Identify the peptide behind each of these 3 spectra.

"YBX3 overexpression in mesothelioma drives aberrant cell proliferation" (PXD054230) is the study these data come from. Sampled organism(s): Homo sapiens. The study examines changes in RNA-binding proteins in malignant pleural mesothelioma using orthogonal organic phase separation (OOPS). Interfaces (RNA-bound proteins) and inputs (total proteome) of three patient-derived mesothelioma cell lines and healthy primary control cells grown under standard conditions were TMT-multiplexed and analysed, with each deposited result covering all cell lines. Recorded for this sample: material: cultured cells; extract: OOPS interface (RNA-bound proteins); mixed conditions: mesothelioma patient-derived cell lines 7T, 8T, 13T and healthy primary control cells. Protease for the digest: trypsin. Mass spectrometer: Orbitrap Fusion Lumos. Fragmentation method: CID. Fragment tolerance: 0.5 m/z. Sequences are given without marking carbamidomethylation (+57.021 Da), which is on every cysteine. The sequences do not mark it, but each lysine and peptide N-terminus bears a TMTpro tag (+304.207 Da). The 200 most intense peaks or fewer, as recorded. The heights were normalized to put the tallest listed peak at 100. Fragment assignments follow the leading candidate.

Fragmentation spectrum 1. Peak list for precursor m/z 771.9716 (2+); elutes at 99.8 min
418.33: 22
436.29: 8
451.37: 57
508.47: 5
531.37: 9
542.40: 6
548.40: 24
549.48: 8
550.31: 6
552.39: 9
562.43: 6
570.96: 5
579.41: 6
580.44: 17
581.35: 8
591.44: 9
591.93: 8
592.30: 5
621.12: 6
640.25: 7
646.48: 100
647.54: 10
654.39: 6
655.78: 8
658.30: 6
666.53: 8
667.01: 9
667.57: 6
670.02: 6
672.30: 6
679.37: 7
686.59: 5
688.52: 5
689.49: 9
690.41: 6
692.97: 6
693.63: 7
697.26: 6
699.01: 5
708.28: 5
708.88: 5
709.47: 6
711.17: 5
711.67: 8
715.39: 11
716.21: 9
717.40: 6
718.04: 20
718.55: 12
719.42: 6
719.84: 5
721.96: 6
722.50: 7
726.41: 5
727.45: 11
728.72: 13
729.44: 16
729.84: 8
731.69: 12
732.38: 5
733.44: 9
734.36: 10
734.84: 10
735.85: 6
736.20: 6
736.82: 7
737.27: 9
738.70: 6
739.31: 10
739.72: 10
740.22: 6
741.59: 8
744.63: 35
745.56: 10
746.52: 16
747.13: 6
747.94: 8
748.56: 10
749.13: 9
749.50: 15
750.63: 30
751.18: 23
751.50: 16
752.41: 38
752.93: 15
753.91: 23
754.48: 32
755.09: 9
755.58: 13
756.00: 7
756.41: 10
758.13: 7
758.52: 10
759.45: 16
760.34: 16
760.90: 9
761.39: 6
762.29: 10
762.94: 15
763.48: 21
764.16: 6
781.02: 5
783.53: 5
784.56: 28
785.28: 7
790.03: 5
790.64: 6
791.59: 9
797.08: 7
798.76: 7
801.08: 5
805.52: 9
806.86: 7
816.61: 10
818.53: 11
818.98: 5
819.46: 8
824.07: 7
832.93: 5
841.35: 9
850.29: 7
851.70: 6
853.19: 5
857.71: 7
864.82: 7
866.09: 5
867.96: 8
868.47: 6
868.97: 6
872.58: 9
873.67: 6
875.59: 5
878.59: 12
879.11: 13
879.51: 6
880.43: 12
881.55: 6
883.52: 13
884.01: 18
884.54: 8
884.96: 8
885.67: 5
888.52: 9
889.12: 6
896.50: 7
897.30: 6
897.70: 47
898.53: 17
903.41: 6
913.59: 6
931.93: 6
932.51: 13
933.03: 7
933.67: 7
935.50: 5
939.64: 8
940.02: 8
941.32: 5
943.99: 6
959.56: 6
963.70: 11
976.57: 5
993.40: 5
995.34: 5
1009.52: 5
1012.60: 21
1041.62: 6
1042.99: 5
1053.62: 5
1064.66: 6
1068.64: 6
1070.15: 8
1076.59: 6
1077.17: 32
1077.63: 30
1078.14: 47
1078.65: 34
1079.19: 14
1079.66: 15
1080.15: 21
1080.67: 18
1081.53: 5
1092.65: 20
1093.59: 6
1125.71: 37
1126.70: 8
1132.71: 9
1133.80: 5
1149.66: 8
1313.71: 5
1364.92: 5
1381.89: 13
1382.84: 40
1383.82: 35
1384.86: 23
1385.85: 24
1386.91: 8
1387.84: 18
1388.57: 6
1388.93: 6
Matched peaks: 451.37 y1 +K; 580.44 y2 +E; 727.45 y3 +F; 784.56 y4 +G; 897.70 y5 +L; 1012.60 y6 +D; 1125.71 y7 +L; 418.33 b1 +I; 531.37 b2 +L; 646.48 b3 +D; 759.45 b4 +L; 816.61 b5 +G; 963.70 b6 +F; 1092.65 b7 +E; 562.43 y2-H2O; 709.47 y3-H2O; 762.94 precursor-H2O++; 581.35 y2 isotope; 647.54 b3 isotope; 898.53 y5 isotope; 1093.59 b7 isotope; 1126.70 y7 isotope
Likeliest peptide: ILDLGFEK
Certainty: secure, 99%
Could also be: none in contention
Calculated mass: 1541.9314 Da
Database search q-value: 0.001
Protein: ATP-dependent DNA helicase DDX31 (DDX31, Q9H8H2)
Residues: 393-400

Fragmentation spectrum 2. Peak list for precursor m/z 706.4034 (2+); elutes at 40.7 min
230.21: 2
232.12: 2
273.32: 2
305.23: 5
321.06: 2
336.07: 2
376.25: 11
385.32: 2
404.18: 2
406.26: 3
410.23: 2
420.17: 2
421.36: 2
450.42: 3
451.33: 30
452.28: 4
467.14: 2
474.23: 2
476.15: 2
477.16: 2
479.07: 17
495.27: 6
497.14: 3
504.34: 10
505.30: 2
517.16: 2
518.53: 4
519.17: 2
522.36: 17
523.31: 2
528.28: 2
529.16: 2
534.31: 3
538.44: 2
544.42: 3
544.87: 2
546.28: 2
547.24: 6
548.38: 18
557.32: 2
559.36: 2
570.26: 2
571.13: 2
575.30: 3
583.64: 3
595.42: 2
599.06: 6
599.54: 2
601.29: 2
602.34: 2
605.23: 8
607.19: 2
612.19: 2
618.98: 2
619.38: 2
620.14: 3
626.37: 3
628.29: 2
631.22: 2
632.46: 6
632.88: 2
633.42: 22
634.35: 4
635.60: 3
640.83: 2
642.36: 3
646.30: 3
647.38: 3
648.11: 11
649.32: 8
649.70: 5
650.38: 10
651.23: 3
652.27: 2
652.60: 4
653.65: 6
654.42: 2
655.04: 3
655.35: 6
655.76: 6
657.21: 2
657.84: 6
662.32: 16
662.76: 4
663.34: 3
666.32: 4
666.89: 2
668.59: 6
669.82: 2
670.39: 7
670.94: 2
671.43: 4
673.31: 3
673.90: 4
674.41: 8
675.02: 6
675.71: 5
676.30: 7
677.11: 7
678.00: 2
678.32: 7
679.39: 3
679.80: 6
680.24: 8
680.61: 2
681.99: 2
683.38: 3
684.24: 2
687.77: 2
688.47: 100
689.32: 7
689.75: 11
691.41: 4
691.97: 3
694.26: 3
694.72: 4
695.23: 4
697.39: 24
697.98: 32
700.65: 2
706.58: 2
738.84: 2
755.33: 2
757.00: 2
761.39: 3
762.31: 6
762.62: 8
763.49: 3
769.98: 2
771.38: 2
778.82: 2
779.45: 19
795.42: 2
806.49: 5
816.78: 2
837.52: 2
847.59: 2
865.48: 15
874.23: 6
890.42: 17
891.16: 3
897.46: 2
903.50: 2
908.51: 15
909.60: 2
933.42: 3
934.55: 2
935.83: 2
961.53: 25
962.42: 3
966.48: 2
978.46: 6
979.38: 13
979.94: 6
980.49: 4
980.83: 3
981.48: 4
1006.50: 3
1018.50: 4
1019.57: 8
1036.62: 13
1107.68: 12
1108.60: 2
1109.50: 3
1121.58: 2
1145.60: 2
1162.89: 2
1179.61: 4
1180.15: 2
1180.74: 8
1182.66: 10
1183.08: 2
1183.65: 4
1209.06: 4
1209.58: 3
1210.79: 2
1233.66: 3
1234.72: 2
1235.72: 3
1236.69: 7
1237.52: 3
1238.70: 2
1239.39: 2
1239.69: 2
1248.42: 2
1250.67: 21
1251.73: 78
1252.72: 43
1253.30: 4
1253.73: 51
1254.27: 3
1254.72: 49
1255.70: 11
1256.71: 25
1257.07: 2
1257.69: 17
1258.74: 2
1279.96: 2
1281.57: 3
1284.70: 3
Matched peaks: 451.33 y1 +K; 522.36 y2 +A; 650.38 y3 +Q; 779.45 y4 +E; 908.51 y5 +E; 1036.62 y6 +Q; 376.25 b1 +A; 504.34 b2 +Q; 890.42 b5 +EEQ; 961.53 b6 +A; 632.46 y3-H2O; 1019.57 y6-NH3; 605.23 a3; 633.42 b3 or y3-NH3; 697.39 precursor-H2O++; 452.28 y1 isotope; 523.31 y2 isotope; 651.23 y3 isotope; 909.60 y5 isotope; 962.42 b6 isotope
Likeliest peptide: AQEEQAK
Certainty: secure, 99%
Could also be: none in contention
Calculated mass: 1410.7964 Da
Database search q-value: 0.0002
Protein: 28S rRNA (uridine-N(3))-methyltransferase (SPOUT1, Q5T280)
Residues: 49-55

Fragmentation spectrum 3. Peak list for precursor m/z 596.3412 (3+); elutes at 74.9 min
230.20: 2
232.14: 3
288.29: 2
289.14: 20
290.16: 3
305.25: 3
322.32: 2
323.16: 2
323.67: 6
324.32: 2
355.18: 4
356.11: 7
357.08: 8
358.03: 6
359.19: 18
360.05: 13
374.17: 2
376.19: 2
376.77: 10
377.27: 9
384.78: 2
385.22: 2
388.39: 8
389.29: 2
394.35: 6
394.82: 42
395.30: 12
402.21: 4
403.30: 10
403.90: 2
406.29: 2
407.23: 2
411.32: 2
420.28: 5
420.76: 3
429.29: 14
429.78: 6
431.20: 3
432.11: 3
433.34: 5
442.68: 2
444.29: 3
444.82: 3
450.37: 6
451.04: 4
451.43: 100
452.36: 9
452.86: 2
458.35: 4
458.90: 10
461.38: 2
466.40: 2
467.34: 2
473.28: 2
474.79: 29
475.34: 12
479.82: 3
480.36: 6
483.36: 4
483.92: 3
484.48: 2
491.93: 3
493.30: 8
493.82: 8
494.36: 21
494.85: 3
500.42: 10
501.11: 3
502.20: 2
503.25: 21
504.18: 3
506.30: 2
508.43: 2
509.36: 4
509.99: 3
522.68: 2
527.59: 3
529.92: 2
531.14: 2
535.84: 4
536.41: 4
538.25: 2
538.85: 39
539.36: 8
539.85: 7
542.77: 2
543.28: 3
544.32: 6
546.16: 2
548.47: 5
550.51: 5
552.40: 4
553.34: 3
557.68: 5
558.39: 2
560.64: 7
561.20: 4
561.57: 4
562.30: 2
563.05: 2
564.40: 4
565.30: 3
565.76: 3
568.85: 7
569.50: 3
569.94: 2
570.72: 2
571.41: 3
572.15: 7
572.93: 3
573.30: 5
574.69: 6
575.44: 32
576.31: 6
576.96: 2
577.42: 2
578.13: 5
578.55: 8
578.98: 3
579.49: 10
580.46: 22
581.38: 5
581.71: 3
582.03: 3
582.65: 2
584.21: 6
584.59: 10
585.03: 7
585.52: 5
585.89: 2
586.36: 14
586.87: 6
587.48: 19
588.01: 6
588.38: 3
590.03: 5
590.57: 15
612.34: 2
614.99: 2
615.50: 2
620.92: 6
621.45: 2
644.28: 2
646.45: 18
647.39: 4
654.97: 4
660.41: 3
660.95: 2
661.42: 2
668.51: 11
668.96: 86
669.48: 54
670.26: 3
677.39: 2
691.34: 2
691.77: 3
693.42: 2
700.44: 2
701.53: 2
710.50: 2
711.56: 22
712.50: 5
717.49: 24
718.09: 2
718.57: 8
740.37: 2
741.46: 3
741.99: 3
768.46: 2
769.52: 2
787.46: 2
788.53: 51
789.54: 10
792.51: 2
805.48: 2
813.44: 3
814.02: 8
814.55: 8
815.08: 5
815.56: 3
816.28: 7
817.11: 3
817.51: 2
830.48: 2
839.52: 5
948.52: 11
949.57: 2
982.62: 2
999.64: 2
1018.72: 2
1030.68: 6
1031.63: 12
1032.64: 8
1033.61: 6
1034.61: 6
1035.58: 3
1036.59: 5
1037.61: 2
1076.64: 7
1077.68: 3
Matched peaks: 451.43 y1 +K; 711.56 y3 +LF; 500.42 y5++ +CQ; 575.44 b3 +QAA; 646.45 b4 +A; 717.49 b5 +A; 359.19 b5++; 788.53 b6 +A; 394.82 b6++; 948.52 b7 +C; 474.79 b7++; 1076.64 b8 +Q; 538.85 b8++; 668.96 b10++ +LF; 580.46 y2-H2O; 586.36 b9-H2O++; 590.57 precursor-H2O+++; 452.36 y1 isotope; 576.31 b3 isotope; 647.39 b4 isotope; 712.50 y3 isotope; 789.54 b6 isotope; 949.57 b7 isotope; 1077.68 b8 isotope
Likeliest peptide: QAAAAACQLFK
Certainty: secure, 99%
Could also be: none in contention
Calculated mass: 1786.0057 Da
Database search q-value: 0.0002
Protein: ATP-dependent RNA helicase DHX30 (DHX30, Q7L2E3)
Residues: 112-122